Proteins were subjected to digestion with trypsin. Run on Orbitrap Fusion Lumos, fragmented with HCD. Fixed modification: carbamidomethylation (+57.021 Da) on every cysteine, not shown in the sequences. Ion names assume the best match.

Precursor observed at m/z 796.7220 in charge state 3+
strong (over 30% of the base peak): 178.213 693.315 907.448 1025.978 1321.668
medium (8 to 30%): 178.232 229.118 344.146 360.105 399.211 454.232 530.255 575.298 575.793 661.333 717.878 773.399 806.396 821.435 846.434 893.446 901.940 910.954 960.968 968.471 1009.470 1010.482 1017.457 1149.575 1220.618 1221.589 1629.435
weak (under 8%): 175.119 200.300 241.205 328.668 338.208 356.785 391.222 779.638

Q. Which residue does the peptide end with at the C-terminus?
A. R, arginine.

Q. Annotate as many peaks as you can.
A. 175.119 = y1 +R | 399.211 = y3 +SH | 530.255 = y4 +M | 693.315 = y5 +Y | 806.396 = y6 +L | 907.448 = y7 +T | 454.232 = y7^2 | 1149.575 = y8 +K[GG] | 575.298 = y8^2 | 1220.618 = y9 +A | 1321.668 = y10 +T | 661.333 = y10^2 | 717.878 = y11^2 +L | 846.434 = y13^2 +EQ | 910.954 = y14^2 +E | 968.471 = y15^2 +D | 1025.978 = y16^2 +D | 338.208 = b3 +[Gln->pyro-Glu]-QLL | 773.399 = y12-17^2 | 901.940 = y14-18^2 | 1017.457 = y16-17^2 | 229.118 = internal-LD | 344.146 = internal-LDD | 360.105 = internal-DDE

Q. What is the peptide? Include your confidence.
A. [Gln->pyro-Glu]-QLLDDEEQLTAK[GG]TLYMSHR (prob. 99%)